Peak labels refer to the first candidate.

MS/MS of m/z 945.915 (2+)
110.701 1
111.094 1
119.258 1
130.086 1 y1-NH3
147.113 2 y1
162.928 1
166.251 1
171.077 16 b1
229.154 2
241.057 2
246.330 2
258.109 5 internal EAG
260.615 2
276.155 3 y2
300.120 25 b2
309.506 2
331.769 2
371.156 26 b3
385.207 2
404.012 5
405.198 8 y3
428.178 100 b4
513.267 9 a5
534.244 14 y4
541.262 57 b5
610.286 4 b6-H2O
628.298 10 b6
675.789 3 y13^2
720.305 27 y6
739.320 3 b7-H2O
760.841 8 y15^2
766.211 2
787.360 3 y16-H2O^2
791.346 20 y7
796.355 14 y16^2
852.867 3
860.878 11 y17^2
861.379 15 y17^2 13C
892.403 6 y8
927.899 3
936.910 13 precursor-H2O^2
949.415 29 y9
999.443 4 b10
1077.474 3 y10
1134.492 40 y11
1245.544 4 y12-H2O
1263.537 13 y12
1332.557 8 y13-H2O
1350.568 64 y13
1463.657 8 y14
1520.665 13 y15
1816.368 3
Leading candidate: (ac)-QEAGISEGQGTAGEEEEK - 0.99
Share of listed intensity explained: 94%
Neutral mass: 1889.815 Da

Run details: The sample comes from Homo sapiens. The proteins underwent trypsin digestion. Fragmentation was done with HCD.